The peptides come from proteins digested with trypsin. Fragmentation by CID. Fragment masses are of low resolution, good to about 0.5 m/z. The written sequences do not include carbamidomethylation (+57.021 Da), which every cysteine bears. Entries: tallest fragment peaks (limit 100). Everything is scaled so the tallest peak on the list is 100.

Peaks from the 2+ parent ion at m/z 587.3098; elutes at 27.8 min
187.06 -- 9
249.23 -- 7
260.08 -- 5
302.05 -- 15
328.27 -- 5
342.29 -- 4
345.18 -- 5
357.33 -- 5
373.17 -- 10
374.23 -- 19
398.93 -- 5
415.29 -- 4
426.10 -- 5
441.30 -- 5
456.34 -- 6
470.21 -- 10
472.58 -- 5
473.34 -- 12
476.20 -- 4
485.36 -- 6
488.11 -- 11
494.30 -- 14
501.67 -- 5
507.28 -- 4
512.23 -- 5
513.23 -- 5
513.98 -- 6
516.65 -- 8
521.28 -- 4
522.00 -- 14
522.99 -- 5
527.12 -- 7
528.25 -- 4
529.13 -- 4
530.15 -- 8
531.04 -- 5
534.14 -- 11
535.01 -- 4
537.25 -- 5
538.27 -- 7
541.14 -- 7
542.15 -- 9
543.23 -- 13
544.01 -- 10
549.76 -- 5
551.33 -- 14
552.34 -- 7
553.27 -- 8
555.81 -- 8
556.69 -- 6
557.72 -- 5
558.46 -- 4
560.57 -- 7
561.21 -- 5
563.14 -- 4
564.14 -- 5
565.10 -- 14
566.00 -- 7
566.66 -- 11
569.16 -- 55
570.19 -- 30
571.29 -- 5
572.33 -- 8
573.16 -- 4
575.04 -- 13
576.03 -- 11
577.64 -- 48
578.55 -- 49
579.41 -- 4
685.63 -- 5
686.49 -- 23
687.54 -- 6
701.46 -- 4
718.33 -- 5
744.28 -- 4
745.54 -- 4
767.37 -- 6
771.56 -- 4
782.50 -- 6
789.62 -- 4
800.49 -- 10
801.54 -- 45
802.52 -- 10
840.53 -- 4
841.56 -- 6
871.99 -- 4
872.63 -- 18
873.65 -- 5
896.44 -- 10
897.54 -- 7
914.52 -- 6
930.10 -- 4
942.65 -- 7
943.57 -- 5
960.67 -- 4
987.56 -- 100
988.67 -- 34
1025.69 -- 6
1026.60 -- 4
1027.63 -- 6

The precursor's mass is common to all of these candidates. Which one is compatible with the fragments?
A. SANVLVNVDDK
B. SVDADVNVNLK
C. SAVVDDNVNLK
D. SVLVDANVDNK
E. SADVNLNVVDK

The answer is SVDADVNVNLK, option B.

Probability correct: 99%
Peaks accounted for: 374.23: y3; 473.34: y4; 686.49: y6; 801.54: y7; 872.63: y8; 987.56: y9; 494.30: y9++; 187.06: b2; 302.05: b3; 373.17: b4; 488.11: b5; 701.46: b7; 800.49: b8; 914.52: b9; 1027.63: b10; 456.34: y4-NH3; 470.21: b5-H2O; 569.16: b6-H2O; 782.50: b8-H2O; 896.44: b9-H2O; 345.18: a4; 578.55: prec-H2O++; 687.54: y6 isotope; 802.52: y7 isotope; 873.65: y8 isotope; 988.67: y9 isotope